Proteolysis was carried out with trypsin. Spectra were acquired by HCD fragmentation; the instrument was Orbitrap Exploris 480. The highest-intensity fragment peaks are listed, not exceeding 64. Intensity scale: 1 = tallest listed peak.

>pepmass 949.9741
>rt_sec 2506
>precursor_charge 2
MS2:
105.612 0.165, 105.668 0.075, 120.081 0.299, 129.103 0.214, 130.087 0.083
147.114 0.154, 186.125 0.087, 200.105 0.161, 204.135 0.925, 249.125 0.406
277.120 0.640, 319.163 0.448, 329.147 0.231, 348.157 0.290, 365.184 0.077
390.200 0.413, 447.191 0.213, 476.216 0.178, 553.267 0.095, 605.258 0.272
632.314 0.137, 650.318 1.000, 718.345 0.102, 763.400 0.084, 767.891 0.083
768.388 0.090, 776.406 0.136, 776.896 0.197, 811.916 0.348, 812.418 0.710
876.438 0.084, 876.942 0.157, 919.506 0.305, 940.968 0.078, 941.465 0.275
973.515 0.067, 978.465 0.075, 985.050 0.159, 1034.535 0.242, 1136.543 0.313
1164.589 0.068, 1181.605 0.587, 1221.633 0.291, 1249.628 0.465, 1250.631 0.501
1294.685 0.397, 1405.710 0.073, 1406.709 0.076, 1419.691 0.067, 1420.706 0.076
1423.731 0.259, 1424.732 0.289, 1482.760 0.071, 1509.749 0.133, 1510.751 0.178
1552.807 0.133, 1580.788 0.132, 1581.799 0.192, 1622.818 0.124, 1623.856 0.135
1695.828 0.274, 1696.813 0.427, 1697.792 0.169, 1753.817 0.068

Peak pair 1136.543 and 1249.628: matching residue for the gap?
A difference of 113.085 is observed; it matches leucine or isoleucine (L/I), residue mass 113.084.

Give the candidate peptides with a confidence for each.
FEAQEIFDRIPYADGK
ID confidence: 0.99

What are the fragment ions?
{"650.318": "y6", "204.135": "y2", "277.120": "b2", "1181.605": "y10", "1250.631": "b10 M+1", "1249.628": "b10", "319.163": "y3", "390.200": "y4", "249.125": "a2", "1294.685": "y11", "811.916": "y14++", "1136.543": "b9", "919.506": "y8", "120.081": "immonium F", "1221.633": "a10", "348.157": "b3", "1424.732": "y12 M+1", "941.465": "precursor-NH3++", "605.258": "b5", "1423.731": "y12", "1034.535": "y9", "329.147": "internal-EAQ", "129.103": "y1-H2O", "447.191": "internal-PYAD", "1581.799": "b13 M+1", "476.216": "b4", "1510.751": "b12 M+1", "200.105": "internal-AQ", "876.942": "y15++ M+1", "147.114": "y1", "1509.749": "b12", "1580.788": "b13", "1622.818": "y14", "718.345": "b6", "553.267": "y5", "768.388": "y13-NH3++ M+1", "186.125": "y2-H2O", "763.400": "y7", "876.438": "y15++", "767.891": "y13-NH3++", "130.087": "y1-NH3", "940.968": "precursor-H2O++", "1406.709": "y12-NH3", "1405.710": "y12-H2O"}

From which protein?
sulfate adenylyltransferase (sat, A0A4P6HMC6, Solidesulfovibrio carbinolicus), residues 319 to 334.

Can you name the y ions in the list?
y1, y2, y3, y4, y5, y6, y7, y8, y9, y10, y11, y12, y14 and y15.

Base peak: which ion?
m/z 650.318 is identified as y6, representing the last 6 residues (PYADGK), charge 1+.